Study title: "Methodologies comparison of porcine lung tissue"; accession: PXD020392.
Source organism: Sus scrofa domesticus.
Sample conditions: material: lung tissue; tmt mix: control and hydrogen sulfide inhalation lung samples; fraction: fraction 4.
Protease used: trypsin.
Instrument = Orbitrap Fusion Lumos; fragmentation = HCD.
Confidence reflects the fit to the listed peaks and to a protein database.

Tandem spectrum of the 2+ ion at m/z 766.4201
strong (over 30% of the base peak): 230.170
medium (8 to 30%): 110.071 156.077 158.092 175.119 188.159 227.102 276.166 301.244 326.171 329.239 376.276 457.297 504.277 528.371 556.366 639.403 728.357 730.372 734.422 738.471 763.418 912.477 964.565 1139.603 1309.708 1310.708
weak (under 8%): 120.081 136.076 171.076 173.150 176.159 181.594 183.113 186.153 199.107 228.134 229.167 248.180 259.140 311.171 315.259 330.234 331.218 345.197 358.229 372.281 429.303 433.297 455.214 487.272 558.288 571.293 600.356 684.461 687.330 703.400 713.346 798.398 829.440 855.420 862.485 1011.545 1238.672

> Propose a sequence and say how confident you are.
(+229.16)-VQVM(+15.99)VPEVETR
How sure: 99%

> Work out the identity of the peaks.
y1-NH3 = 158.092, y1 = 175.119, tag ion = 230.170, y2-NH3 = 259.140, y2 = 276.166, a1 = 301.244, int VPE = 326.171, b1 = 329.239, a2 = 429.303, int PEVE = 455.214, b2 = 457.297, y4 = 504.277, a3 = 528.371, b3 = 556.366, b4-CH4SO = 639.403, b4 = 703.400, y6-NH3 = 713.346, y6 = 730.372, prec-CH4SO^2+ = 734.422, b5-CH4SO = 738.471, y7 = 829.440, y8-CH4SO = 912.477, b7-CH4SO = 964.565, b7-NH3 = 1011.545, y10-CH4SO = 1139.603, b9-H2O = 1238.672